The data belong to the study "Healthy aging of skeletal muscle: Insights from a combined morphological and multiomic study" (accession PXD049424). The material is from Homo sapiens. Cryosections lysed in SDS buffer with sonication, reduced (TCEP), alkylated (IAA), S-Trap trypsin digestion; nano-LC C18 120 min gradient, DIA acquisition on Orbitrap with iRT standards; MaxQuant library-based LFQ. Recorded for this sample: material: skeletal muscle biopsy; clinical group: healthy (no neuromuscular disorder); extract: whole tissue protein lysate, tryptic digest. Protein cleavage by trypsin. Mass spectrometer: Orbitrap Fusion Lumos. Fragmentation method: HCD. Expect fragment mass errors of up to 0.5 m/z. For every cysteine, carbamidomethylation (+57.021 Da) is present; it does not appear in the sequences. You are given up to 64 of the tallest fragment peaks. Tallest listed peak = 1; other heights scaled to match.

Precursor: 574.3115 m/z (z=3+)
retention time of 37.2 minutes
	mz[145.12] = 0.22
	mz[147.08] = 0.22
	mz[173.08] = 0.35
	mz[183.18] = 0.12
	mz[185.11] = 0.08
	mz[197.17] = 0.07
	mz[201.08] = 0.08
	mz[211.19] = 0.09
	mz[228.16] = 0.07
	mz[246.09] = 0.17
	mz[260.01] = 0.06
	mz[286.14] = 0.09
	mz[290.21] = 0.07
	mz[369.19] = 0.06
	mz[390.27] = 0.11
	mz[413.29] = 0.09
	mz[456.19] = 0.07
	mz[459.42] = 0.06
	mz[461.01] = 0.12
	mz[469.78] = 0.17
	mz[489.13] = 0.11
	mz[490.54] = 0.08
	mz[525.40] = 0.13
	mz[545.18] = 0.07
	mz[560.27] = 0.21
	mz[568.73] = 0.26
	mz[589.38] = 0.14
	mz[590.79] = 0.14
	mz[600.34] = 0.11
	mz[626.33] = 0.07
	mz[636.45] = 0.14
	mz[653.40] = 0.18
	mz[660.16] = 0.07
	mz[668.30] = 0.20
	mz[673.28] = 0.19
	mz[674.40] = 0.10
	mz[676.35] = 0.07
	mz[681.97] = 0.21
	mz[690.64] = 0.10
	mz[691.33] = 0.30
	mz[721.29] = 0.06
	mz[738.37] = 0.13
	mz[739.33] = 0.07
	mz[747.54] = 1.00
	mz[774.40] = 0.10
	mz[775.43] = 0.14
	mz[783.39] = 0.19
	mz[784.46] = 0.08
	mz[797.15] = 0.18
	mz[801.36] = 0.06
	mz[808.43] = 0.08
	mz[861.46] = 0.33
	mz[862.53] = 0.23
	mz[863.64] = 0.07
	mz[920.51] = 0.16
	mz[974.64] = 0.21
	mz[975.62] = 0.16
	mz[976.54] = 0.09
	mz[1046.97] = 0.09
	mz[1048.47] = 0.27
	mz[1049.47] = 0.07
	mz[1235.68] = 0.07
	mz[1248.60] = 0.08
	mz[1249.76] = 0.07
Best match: KVLSNMGAHFGGYLVK - 0.99
Modifications: none; Chemical formula: C79H125N21O20S; Mass error: -0.2 ppm; Matched intensity: 44%; Bond coverage: 12 of 15; Source protein: Troponin T, slow skeletal muscle (TNNT1, P13805); Position in protein: 152-167; Measured neutral mass: 1719.913 Da; Stretches of unproven order: S4-N5, G7-A8, Y13-L14
What each peak is:
* 147.08 = y1
* 211.19 = b2-NH3
* 246.09 = y2
* 290.21 = y5 2+
* 469.78 = b9 2+
* 590.79 = y11 2+
* 600.34 = b12 2+
* 636.45 = y6
* 673.28 = b6
* 674.40 = b6 isotope
* 681.97 = b13 2+ or y13-H2O 2+
* 691.33 = y13 2+
* 738.37 = b14 2+ or y14-H2O 2+
* 747.54 = y14 2+
* 783.39 = y7
* 784.46 = y7 isotope
* 797.15 = y15 2+
* 801.36 = b8
* 920.51 = y8
* 1048.47 = y10
* 1049.47 = y10 isotope